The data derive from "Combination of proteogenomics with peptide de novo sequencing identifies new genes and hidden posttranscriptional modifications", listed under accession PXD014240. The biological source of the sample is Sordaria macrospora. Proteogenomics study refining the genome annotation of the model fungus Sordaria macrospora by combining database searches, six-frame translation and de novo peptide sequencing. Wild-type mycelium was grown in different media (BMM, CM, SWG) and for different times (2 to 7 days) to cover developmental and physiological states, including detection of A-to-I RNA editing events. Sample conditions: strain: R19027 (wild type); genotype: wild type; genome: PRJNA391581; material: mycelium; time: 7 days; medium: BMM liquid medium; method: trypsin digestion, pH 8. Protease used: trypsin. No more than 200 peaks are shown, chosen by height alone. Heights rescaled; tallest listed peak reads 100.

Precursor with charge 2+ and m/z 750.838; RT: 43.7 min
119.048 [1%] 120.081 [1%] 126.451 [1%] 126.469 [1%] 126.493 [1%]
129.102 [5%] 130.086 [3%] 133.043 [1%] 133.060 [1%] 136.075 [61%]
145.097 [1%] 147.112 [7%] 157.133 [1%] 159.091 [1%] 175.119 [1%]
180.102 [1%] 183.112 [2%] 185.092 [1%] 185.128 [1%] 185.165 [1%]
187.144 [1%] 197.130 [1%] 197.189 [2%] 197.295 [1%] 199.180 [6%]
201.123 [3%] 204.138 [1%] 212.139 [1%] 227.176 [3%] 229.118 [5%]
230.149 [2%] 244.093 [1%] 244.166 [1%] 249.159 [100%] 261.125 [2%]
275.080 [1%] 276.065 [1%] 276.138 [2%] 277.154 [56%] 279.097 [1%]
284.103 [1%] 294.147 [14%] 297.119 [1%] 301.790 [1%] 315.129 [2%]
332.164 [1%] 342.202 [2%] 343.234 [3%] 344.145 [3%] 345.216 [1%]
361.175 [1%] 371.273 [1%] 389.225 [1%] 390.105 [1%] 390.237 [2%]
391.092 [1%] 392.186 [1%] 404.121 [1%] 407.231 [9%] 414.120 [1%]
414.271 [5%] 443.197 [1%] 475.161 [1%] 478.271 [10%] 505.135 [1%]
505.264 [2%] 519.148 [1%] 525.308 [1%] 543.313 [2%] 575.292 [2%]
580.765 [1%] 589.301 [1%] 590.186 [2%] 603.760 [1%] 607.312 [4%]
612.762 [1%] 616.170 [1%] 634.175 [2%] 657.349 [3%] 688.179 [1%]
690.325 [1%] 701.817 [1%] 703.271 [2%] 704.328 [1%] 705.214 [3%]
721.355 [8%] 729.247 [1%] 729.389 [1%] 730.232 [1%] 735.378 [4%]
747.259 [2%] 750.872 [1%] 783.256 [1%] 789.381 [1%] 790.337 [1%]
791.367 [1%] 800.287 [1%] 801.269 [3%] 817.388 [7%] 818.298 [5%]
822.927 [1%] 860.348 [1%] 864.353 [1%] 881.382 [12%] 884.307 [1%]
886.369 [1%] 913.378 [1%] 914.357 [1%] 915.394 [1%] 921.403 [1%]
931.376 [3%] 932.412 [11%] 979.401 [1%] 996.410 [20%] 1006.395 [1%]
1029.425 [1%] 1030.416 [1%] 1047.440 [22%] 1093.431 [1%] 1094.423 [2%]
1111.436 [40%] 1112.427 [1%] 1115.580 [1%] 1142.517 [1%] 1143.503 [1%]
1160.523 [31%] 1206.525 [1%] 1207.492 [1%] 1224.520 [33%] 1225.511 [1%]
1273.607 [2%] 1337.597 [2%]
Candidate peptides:
- YLLDDC[+57.0215]NEALM[+15.9949]K, probability 99%
Modifications: carbamidomethylation on C6 and oxidation on M11
Monoisotopic mass: 1499.6636 Da
Matched intensity: 87%
Cleavages seen: 11 of 11
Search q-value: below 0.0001
Protein: Uncharacterized protein (SMACR_04566, A0A8S9A3H8)
Location: 74-85
Precursor neutral mass: 1499.661 Da
Labelled peaks: 147.112 y1; 294.147 y2; 407.231 y3; 478.271 y4; 607.312 y5; 721.355 y6; 881.382 y7; 996.410 y8; 1111.436 y9; 1224.520 y10; 612.762 y10 2+; 1337.597 y11; 277.154 b2; 390.237 b3; 505.264 b4; 129.102 y1-H2O; 130.086 y1-NH3; 230.149 y2-CH4SO; 276.138 y2-H2O; 343.234 y3-CH4SO; 414.271 y4-CH4SO; 543.313 y5-CH4SO; 589.301 y5-H2O; 704.328 y6-NH3; 817.388 y7-CH4SO; 864.353 y7-NH3; 932.412 y8-CH4SO; 1047.440 y9-CH4SO; 1093.431 y9-H2O; 1160.523 y10-CH4SO; 1207.492 y10-NH3; 580.765 y10-CH4SO 2+; 603.760 y10-H2O 2+; 1273.607 y11-CH4SO; 249.159 a2; 157.133 internal AL-CO; 185.128 internal AL; 199.180 internal LL-CO; 201.123 internal LD-CO; 227.176 internal LL; 229.118 internal LD; 244.093 internal NE; 261.125 internal LM[+15.9949]; 275.080 internal C[+57.0215]N; 276.065 internal DC[+57.0215]; 297.119 internal NEA-H2O; 315.129 internal NEA; 332.164 internal ALM[+15.9949]; 342.202 internal LLD; 344.145 internal LDD; 390.105 internal DC[+57.0215]N; 391.092 internal DDC[+57.0215]; 404.121 internal C[+57.0215]NE; 475.161 internal C[+57.0215]NEA; 505.135 internal DDC[+57.0215]N; 519.148 internal DC[+57.0215]NE; 133.043 imm C(cam); 136.075 imm Y